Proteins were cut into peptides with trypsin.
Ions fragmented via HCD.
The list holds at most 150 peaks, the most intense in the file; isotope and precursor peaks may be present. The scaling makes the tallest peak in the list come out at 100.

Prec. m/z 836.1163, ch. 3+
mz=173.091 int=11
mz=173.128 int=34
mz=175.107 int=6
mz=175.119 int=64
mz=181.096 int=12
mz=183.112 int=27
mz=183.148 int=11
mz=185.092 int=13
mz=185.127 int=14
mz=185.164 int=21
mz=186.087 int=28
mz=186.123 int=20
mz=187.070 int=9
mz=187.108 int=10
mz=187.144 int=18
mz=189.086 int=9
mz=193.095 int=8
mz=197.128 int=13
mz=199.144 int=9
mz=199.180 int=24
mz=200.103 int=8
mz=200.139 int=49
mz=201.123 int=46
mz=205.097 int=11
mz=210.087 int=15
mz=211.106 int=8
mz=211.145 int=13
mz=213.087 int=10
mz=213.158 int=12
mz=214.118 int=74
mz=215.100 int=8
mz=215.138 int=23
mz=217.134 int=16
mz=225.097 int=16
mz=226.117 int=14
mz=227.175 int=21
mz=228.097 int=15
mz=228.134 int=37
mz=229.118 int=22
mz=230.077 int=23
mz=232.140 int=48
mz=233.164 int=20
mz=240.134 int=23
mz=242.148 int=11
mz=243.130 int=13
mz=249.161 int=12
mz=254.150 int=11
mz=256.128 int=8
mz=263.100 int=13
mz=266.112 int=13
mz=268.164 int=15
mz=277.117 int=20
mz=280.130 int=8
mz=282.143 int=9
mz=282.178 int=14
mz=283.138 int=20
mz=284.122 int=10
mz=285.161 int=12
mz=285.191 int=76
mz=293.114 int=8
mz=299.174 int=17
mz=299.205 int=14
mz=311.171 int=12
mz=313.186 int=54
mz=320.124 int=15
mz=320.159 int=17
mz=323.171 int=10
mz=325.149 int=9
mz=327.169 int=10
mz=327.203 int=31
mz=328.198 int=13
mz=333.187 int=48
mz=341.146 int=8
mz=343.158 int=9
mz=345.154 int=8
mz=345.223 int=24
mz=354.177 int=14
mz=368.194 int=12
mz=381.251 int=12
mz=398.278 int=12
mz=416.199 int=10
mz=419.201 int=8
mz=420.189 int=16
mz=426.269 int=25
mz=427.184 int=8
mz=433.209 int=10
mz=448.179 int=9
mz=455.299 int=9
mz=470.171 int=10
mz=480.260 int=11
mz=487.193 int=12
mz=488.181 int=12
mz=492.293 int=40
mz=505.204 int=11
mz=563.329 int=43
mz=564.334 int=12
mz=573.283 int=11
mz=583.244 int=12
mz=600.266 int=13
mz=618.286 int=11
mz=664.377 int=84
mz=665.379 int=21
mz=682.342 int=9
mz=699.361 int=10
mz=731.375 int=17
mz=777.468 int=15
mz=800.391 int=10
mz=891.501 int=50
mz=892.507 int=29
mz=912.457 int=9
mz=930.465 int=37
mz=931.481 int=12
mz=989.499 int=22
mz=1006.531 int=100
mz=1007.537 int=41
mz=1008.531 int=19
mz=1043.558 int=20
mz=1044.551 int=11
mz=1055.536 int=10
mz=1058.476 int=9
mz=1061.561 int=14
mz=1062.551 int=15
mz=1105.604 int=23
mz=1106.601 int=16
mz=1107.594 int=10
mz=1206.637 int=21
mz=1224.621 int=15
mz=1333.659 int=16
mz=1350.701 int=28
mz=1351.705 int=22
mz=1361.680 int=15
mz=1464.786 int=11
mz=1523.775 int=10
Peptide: VGGVIGQGFDIIGSTVDNLTAFLGR
Confidence in the match: possible, 50%
Alternative assignments: VGGVIGQGFDILGSTVDNLTAFLGR, possible, 50%
These differ only by I and L, which have the same mass.
Observed mass: 2505.327 Da
Ions assigned (top candidate): {"175.119": "y1", "232.140": "y2", "345.223": "y3", "492.293": "y4", "563.329": "y5", "664.377": "y6", "777.468": "y7", "891.501": "y8", "1006.531": "y9", "1105.604": "y10", "1206.637": "y11", "1350.701": "y13", "214.118": "b3", "313.186": "b4", "426.269": "b5", "930.465": "b10", "1043.558": "b11", "328.198": "y3-NH3", "989.499": "y9-NH3", "1333.659": "y13-NH3", "912.457": "b10-H2O", "186.123": "a3", "285.191": "a4", "398.278": "a5", "320.124": "internal GFD", "320.159": "internal TAF", "327.203": "internal GGVI", "343.158": "internal DNL", "433.209": "internal GFDI", "448.179": "internal QGFD", "564.334": "y5 isotope", "665.379": "y6 isotope", "892.507": "y8 isotope", "1007.537": "y9 isotope", "1106.601": "y10 isotope", "1351.705": "y13 isotope"}